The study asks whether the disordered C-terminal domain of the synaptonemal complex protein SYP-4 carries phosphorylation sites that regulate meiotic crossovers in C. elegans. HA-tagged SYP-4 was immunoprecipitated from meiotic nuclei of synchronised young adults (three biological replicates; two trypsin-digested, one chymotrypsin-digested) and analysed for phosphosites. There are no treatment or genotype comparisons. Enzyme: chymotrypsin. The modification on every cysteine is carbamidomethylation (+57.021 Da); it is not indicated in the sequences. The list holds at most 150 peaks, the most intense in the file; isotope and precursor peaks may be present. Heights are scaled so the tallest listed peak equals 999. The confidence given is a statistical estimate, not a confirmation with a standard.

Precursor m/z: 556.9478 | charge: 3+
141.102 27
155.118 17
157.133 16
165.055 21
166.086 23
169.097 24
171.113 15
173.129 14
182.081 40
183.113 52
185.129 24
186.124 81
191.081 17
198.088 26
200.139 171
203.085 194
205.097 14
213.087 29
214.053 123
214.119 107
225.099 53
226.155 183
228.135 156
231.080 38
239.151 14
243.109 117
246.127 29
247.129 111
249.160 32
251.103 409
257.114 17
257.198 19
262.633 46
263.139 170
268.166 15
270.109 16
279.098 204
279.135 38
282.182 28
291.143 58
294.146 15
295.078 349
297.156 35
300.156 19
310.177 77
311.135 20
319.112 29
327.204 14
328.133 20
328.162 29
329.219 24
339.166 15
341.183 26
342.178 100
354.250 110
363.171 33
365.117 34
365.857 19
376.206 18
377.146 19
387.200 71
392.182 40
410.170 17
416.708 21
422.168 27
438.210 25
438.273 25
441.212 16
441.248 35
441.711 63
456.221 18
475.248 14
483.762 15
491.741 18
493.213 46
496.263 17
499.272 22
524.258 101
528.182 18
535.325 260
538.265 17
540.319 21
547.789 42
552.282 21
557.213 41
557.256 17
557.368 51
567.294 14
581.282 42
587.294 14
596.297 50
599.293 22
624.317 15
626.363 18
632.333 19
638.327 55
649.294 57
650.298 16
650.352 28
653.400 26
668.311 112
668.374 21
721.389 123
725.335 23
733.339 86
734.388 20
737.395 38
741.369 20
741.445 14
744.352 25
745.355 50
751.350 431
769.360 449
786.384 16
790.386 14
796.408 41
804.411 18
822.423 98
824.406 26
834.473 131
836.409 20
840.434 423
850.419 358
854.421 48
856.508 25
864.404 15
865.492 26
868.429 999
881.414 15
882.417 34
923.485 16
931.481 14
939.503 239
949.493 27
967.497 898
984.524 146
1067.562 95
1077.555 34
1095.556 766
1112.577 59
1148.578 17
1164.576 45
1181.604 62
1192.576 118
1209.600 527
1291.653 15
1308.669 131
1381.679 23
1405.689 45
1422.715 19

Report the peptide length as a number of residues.
It contains 15 residues.

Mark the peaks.
y2 +ID = 247.129, b3 +RTE = 387.200, b4 +H = 524.258, b4^2 = 262.633, b5 +G = 581.282, b5^2 = 291.143, b6 +S = 668.311, b7 +T = 769.360, b8 +V = 868.429, b9 +V = 967.497, b10 +Q = 1095.556, b11 +N = 1209.600, b12 +V = 1308.669, b13 +N = 1422.715, b7-H2O = 751.350, b8-H2O = 850.419, b9-H2O = 949.493, b9-H2O^2 = 475.248, b10-H2O = 1077.555, b11-NH3 = 1192.576, b11-H2O^2 = 596.297, b12-NH3 = 1291.653, b13-NH3 = 1405.689, a4 = 496.263, a7 = 741.369, a8 = 840.434, a9 = 939.503, a10 = 1067.562, a11 = 1181.604, NV-CO internal = 186.124, VQ-CO internal = 200.139, NV internal = 214.119, VQ internal = 228.135, QN internal = 243.109, VVQ internal = 327.204, NVN internal = 328.162, VQN internal = 342.178, VVQN internal = 441.248, QNVN internal = 456.221

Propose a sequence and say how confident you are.
#1 RTEHGSTVVQNVNID, probability 0.99